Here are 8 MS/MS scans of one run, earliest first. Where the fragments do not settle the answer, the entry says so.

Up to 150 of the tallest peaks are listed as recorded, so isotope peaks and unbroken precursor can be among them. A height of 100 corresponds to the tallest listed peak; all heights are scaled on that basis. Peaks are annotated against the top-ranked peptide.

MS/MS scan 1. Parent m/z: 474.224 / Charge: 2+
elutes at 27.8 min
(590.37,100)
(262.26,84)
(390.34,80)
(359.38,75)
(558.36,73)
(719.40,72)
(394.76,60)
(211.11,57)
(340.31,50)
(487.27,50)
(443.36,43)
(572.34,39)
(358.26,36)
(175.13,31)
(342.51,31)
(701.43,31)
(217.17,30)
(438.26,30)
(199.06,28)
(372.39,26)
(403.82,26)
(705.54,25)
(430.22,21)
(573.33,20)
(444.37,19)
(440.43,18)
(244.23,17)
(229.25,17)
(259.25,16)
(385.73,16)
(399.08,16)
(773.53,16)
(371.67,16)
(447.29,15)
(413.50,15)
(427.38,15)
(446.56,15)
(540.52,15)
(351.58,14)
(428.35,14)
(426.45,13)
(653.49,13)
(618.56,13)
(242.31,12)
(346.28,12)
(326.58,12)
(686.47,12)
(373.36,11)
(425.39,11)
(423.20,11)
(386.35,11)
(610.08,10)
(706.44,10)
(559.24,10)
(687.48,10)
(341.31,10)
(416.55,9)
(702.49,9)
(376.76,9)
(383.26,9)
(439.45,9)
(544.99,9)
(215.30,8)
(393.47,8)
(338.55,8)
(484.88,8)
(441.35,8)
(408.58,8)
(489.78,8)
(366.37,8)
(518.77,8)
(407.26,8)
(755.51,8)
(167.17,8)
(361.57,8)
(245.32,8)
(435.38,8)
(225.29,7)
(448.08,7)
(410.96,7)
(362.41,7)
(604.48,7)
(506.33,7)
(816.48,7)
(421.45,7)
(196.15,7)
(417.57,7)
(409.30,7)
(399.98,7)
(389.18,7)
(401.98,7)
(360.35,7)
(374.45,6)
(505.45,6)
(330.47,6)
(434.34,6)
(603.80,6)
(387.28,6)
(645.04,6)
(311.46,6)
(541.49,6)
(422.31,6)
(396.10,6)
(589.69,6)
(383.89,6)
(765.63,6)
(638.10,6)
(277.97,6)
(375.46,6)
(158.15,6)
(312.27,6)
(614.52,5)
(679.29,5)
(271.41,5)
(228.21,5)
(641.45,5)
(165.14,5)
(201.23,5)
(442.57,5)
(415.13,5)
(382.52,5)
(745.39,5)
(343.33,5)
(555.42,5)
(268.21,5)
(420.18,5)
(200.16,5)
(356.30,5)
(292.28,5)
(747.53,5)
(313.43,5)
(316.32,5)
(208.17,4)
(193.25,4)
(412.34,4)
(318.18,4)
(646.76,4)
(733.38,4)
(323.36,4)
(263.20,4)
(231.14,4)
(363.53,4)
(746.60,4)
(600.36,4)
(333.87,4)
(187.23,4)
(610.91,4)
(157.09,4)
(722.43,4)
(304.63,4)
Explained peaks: 175.13 [y1 +R] | 262.26 [y2 +S] | 390.34 [y3 +Q] | 590.37 [y5 +EA] | 719.40 [y6 +E] | 403.82 [y7++ +S] | 229.25 [b2 +(fo)-IS] | 358.26 [b3 +E] | 487.27 [b4 +E] | 558.36 [b5 +A] | 686.47 [b6 +Q] | 158.15 [y1-NH3] | 244.23 [y2-H2O] | 211.11 [b2-H2O] | 340.31 [b3-H2O] | 201.23 [a2] | 559.24 [b5 13C]
Top candidate: (fo)-ISEEAQSR, probability 85%
Species: Drosophila melanogaster

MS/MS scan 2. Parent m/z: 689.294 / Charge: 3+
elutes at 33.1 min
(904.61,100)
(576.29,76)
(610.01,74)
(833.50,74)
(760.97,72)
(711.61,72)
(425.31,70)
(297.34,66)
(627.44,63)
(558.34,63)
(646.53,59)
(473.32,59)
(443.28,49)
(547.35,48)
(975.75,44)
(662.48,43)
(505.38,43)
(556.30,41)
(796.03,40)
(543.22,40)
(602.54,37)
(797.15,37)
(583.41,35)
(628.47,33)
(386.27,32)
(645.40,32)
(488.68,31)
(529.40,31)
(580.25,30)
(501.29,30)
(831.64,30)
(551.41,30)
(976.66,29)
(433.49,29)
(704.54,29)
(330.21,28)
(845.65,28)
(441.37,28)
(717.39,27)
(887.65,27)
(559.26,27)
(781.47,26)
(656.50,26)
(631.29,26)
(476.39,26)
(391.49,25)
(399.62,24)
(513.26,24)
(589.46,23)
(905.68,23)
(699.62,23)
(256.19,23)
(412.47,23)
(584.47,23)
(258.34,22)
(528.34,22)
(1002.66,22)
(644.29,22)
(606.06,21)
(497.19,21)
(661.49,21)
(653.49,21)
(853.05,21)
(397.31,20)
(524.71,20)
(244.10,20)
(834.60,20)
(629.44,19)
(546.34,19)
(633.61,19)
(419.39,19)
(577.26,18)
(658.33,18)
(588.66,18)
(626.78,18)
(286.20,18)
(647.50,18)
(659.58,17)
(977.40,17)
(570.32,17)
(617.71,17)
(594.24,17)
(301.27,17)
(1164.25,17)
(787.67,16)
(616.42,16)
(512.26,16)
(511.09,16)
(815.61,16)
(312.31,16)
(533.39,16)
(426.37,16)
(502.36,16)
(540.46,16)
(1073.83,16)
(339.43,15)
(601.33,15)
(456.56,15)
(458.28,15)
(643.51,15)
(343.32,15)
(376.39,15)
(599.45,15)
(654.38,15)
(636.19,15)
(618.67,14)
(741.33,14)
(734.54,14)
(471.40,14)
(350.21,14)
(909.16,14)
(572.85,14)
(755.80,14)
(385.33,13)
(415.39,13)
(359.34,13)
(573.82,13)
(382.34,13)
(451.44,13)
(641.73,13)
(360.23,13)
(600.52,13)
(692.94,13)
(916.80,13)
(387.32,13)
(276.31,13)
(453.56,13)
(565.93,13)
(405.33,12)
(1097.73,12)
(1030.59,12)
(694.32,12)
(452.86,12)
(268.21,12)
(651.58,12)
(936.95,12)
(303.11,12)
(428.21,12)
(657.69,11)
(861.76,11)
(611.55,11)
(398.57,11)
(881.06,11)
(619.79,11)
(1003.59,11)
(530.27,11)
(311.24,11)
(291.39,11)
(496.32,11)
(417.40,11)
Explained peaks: 276.31 [y2 +EK] | 505.38 [y4 +ND] | 576.29 [y5 +A] | 704.54 [y6 +Q] | 833.50 [y7 +E] | 904.61 [y8 +A] | 975.75 [y9 +A] | 610.01 [y12++ +GDA] | 796.03 [y16++] | 405.33 [b4] | 476.39 [b5 +A] | 547.35 [b6 +A] | 646.53 [b7 +V] | 511.09 [b11++] | 529.40 [b6-H2O] | 530.27 [b6-H2O 13C] | 577.26 [y5 13C] | 647.50 [b7 13C] | 834.60 [y7 13C] | 905.68 [y8 13C] | 976.66 [y9 13C]
Top candidate: SSETAAVSN(deam)GDAAAEQANDEK, probability 90%
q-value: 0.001

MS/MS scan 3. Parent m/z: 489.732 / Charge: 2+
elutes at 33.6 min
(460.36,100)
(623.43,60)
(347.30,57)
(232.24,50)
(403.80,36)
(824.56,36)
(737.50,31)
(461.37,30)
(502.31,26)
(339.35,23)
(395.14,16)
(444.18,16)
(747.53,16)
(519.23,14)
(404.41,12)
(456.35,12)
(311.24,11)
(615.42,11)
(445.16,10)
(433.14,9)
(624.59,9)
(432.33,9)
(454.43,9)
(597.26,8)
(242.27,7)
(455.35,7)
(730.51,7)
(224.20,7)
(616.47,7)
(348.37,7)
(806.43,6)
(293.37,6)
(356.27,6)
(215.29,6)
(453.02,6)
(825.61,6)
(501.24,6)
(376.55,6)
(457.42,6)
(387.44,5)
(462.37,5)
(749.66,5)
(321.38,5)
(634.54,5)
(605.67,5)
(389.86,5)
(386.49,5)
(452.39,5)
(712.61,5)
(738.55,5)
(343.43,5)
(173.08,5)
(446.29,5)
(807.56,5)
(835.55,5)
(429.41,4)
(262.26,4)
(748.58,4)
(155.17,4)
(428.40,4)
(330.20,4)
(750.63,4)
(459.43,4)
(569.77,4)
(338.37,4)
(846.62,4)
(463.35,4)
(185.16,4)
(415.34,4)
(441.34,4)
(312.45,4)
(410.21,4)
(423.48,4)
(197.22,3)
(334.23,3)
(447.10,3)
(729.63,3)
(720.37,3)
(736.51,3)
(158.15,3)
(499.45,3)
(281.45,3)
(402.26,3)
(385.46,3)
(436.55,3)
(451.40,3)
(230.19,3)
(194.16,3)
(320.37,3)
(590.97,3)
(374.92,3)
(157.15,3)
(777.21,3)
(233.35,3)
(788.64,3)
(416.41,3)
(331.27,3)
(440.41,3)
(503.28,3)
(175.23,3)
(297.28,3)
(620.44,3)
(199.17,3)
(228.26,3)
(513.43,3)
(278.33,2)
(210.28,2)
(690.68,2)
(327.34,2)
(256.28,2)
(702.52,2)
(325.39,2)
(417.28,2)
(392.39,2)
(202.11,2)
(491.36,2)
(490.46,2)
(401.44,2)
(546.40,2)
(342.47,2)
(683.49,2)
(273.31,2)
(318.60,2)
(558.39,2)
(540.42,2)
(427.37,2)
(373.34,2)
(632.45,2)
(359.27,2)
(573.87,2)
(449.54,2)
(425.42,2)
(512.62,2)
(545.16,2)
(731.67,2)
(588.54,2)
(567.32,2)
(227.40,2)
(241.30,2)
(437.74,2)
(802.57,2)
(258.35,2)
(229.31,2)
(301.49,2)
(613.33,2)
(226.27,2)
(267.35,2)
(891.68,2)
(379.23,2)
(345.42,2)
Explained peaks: 175.23 [y1 +R] | 232.24 [y2 +G] | 347.30 [y3 +N(deam)] | 460.36 [y4 +L] | 623.43 [y5 +Y] | 737.50 [y6 +N] | 824.56 [y7 +S] | 155.17 [b2 +GP] | 242.27 [b3 +S] | 356.27 [b4 +N] | 519.23 [b5 +Y] | 632.45 [b6 +L] | 747.53 [b7 +N(deam)] | 403.80 [y7-H2O++] | 224.20 [b3-H2O] | 502.31 [b5-NH3] | 615.42 [b6-NH3] | 503.28 [b5-NH3 13C] | 624.59 [y5 13C] | 738.55 [y6 13C] | 748.58 [b7 13C] | 825.61 [y7 13C]
Top candidate: GPSNYLN(deam)GR, probability 99%
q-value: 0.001
Species: Drosophila melanogaster

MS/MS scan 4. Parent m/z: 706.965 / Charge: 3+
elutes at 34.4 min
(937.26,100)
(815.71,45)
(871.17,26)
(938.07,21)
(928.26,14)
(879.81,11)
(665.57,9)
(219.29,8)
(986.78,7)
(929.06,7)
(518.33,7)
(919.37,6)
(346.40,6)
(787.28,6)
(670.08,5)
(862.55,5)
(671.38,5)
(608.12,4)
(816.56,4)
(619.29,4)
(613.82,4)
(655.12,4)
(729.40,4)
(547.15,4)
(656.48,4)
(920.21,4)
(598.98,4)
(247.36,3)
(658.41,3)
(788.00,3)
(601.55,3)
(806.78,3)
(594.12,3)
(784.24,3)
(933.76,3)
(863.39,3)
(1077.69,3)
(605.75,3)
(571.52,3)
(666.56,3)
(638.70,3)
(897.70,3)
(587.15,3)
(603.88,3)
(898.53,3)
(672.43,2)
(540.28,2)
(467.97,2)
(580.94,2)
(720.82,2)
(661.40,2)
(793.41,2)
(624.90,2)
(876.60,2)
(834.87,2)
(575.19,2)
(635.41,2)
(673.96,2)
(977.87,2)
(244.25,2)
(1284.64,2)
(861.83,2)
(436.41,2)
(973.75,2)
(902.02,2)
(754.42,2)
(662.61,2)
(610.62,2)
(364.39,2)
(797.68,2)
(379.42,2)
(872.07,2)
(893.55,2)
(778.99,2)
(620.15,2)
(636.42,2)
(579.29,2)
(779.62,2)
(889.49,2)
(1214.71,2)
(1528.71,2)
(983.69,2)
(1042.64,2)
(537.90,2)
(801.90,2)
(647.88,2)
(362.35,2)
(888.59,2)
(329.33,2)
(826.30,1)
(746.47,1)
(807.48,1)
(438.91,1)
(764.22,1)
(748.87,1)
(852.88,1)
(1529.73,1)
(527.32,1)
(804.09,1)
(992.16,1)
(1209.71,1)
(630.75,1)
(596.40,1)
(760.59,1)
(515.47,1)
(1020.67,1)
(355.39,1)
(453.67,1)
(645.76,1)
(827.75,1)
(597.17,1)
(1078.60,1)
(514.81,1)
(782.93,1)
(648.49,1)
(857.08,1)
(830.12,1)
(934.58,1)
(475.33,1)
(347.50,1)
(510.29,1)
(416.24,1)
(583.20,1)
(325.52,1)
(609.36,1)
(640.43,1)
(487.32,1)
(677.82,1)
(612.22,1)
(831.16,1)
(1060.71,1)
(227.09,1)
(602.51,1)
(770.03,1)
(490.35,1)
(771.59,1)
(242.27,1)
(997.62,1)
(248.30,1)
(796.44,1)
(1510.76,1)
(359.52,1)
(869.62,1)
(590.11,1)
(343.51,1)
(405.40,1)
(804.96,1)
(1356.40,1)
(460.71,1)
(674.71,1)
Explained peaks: 346.40 [y3 +GNR] | 518.33 [y5 +GN(deam)] | 876.60 [y8 +PNF] | 1077.69 [y11 +GSG] | 608.12 [y12++ +H] | 729.40 [y14++ +QD] | 815.71 [y16++ +GD] | 879.81 [y17++ +Q] | 937.26 [y18++ +D] | 986.78 [y19++ +V] | 247.36 [b2 +FV] | 594.12 [b11++] | 928.26 [y18-H2O++] | 219.29 [a2] | 665.57 [y6 or y13++] | 1078.60 [y11 13C]
Top candidate: FVDQGDQDHGSGPNFGN(deam)GNR, probability 90%
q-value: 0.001
Species: Drosophila melanogaster

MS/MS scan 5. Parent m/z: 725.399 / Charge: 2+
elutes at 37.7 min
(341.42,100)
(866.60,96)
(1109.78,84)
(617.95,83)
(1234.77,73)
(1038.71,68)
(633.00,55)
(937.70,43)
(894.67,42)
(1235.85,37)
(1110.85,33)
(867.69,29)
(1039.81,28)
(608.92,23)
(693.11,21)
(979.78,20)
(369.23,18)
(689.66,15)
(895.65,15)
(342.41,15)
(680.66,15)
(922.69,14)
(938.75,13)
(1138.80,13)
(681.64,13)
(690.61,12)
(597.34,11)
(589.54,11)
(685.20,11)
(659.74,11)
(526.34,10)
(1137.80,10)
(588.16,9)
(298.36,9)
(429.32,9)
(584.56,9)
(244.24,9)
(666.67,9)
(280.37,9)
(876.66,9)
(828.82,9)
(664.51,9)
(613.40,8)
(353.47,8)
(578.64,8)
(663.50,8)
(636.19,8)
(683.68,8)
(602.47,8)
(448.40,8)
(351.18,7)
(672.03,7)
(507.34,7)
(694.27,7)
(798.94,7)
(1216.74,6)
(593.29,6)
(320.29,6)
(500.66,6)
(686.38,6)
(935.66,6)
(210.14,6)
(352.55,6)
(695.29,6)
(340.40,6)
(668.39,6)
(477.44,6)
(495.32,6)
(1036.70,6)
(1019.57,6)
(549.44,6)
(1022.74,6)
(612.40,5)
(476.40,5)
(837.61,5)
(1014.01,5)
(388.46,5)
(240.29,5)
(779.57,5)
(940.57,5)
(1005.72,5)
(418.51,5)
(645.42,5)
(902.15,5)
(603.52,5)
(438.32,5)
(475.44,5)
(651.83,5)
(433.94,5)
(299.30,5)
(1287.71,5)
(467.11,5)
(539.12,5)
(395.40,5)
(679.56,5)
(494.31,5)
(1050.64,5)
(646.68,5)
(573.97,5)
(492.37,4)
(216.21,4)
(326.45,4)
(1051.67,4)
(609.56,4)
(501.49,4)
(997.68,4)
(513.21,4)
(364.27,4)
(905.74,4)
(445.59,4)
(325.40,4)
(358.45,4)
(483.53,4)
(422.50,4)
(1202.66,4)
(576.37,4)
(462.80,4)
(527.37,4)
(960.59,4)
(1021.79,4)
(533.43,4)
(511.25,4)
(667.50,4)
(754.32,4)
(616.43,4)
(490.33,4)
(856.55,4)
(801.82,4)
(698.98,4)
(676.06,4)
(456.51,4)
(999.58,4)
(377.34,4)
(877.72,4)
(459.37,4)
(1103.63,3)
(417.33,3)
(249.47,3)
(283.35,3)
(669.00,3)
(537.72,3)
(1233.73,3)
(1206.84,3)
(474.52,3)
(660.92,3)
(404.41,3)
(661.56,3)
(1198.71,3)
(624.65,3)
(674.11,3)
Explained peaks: 244.24 [y2 +PK] | 341.42 [y3 +P] | 456.51 [y4 +D] | 866.60 [y8] | 937.70 [y9 +A] | 1038.71 [y10 +T] | 1137.80 [y11 +V] | 1234.77 [y12 +P] | 617.95 [y12++] | 216.21 [b2 +SK] | 584.56 [b6] | 1109.78 [b11] | 1206.84 [b12 +P] | 395.40 [b4-NH3] | 664.51 [b7-NH3] | 867.69 [y8 13C] | 938.75 [y9 13C] | 1039.81 [y10 13C] | 1110.85 [b11 13C] | 1235.85 [y12 13C]
Top candidate: SKPVTAPAELDPPK, probability 99%
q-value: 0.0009
Species: Drosophila melanogaster

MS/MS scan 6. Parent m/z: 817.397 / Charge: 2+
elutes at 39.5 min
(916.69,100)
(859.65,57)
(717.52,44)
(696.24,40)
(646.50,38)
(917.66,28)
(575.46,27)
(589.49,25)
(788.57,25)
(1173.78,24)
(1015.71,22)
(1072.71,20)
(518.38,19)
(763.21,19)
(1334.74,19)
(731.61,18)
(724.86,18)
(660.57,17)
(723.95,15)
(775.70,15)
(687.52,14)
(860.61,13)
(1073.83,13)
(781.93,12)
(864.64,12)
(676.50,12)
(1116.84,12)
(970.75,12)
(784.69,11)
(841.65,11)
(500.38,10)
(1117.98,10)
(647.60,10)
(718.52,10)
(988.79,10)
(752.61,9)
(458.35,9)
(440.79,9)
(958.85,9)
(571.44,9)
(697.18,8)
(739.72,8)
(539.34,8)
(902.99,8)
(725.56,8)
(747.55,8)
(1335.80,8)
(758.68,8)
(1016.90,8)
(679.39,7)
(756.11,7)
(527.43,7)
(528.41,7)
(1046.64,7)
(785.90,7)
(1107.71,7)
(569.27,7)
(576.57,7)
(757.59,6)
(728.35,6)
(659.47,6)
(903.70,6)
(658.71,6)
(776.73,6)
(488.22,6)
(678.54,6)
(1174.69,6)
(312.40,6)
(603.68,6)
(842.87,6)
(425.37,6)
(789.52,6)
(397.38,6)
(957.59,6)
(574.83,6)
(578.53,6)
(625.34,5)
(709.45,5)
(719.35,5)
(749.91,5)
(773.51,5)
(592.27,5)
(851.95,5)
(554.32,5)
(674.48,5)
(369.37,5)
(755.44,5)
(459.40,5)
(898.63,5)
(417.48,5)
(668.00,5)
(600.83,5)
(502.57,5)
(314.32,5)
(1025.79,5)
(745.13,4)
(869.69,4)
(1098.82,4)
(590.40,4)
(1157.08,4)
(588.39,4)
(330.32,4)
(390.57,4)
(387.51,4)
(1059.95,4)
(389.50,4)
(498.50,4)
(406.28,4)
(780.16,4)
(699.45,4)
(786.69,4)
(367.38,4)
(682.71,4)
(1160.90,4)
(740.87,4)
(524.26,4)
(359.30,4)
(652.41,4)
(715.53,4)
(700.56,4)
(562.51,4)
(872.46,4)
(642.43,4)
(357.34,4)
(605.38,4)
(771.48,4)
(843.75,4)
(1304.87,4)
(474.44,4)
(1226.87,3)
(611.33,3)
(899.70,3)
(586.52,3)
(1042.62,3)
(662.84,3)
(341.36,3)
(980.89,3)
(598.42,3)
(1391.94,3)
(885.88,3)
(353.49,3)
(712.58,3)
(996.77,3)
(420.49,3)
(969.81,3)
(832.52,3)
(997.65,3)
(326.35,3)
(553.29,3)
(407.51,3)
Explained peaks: none made
Top candidate: none found

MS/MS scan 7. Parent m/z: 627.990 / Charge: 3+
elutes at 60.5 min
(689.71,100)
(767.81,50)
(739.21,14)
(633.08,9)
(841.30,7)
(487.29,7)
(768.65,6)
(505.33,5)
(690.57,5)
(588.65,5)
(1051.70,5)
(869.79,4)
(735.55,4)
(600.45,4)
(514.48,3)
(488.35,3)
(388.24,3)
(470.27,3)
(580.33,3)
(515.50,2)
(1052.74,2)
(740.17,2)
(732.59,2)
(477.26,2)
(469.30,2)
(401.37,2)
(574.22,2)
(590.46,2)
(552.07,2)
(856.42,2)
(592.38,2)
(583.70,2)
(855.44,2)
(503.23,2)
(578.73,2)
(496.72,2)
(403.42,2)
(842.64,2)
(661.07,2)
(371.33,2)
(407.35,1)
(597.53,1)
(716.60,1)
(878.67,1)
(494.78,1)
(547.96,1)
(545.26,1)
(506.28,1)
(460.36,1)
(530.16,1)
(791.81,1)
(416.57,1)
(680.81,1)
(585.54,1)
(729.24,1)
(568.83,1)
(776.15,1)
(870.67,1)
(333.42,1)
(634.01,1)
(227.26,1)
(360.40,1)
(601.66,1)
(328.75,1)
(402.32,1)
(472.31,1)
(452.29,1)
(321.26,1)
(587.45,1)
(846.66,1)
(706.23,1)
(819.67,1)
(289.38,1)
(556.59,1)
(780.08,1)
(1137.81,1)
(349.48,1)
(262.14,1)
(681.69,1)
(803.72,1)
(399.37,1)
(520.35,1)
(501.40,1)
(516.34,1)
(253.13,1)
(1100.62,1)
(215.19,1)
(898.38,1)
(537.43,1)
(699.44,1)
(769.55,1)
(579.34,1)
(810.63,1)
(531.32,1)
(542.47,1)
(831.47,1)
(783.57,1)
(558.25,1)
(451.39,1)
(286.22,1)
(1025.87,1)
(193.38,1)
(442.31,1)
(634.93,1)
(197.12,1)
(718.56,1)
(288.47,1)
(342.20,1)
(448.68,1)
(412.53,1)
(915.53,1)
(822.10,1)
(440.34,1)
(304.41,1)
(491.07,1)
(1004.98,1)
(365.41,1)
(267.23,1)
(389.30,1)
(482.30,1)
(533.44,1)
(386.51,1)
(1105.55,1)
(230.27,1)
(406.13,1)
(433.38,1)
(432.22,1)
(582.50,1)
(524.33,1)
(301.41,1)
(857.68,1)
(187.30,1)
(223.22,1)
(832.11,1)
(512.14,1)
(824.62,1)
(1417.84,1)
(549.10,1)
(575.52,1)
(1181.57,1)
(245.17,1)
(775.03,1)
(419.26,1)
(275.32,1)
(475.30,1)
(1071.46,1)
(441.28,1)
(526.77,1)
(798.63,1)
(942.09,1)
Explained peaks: 1051.70 [y8] | 633.08 [y10++ +GR] | 689.71 [y11++ +I] | 739.21 [y12++ +V] | 767.81 [y13++ +G] | 841.30 [y14++ +F] | 869.79 [y15++ +G] | 580.33 [y15+++] | 505.33 [b6] | 514.48 [b11++] | 732.59 [b14++ +SYE(cam)] | 401.37 [y3-H2O] | 388.24 [b5-H2O] | 600.45 [b7-H2O] | 590.46 [a7] | 389.30 [b5-H2O 13C] | 506.28 [b6 13C] | 1052.74 [y8 13C]
Top candidate: SGGFGVIGRPVSYE(cam)PFR, probability 70%

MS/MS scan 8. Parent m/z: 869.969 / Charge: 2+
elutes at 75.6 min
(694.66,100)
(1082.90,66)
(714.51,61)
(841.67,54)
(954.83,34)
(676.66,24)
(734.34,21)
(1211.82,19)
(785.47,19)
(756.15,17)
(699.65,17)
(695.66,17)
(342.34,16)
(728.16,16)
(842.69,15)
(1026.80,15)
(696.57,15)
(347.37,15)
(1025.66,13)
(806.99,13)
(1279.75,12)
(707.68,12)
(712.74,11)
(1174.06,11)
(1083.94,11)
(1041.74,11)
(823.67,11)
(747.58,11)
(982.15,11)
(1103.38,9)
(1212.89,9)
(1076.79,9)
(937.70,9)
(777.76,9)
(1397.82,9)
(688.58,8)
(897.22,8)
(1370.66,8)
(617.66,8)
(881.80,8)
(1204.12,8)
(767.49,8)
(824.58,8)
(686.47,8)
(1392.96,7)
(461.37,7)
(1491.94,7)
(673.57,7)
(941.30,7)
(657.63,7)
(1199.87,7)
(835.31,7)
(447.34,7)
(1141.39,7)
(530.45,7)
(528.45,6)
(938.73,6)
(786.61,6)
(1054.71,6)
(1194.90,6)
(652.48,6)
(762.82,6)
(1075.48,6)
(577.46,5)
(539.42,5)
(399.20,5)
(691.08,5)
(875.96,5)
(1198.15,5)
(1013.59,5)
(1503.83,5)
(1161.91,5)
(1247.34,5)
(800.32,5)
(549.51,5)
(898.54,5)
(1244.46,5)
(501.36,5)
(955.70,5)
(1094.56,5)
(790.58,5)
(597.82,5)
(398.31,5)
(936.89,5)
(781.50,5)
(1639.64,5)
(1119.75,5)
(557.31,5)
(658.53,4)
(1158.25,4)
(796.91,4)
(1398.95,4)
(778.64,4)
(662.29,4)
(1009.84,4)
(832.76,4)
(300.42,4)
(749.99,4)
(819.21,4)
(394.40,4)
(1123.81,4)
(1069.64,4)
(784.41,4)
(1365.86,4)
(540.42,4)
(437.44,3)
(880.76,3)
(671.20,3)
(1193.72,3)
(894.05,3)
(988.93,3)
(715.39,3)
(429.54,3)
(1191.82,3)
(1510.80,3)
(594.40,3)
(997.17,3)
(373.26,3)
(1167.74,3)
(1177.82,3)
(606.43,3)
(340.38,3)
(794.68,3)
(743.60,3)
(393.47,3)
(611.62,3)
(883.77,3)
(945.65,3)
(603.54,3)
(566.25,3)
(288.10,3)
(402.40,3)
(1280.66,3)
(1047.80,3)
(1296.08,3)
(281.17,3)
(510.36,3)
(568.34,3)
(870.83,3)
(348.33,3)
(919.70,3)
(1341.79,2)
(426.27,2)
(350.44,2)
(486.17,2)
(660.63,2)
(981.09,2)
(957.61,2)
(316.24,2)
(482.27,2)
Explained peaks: 347.37 [y3 +VTK] | 694.66 [y6 +PHI] | 841.67 [y7 +F] | 954.83 [y8 +L] | 1025.66 [y9 +A] | 1082.90 [y10 +G] | 1211.82 [y11 +E] | 1397.82 [y13 +GE] | 699.65 [y13++] | 756.15 [y14++ +L] | 342.34 [b3 +(fo)-SIL] | 528.45 [b5 +GE] | 714.51 [b7 +EG] | 785.47 [b8 +A] | 898.54 [b9 +L] | 1279.75 [b12 +FPH] | 1392.96 [b13 +I] | 1491.94 [b14 +V] | 823.67 [y7-H2O] | 937.70 [y8-NH3] | 510.36 [b5-H2O] | 767.49 [b8-H2O] | 686.47 [a7] | 695.66 [y6 13C] | 715.39 [b7 13C] | 786.61 [b8 13C] | 842.69 [y7 13C] | 938.73 [y8-NH3 13C] | 955.70 [y8 13C] | 1083.94 [y10 13C] | 1212.89 [y11 13C] | 1280.66 [b12 13C] | 1398.95 [y13 13C]
Top candidate: (fo)-SILGEEGALFPHIVTK, probability 75% or S(fo)ILGEEGALFPHIVTK, probability 15%
The doubt is over which residue is modified.

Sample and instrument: This one is from Drosophila melanogaster. The sample: strain: S2; material: cells, immunoprecipitated gel band. Protease: trypsin. Instrument: LTQ Orbitrap Elite; fragmentation: CID. MS2 resolution: low (0.5 m/z tolerance).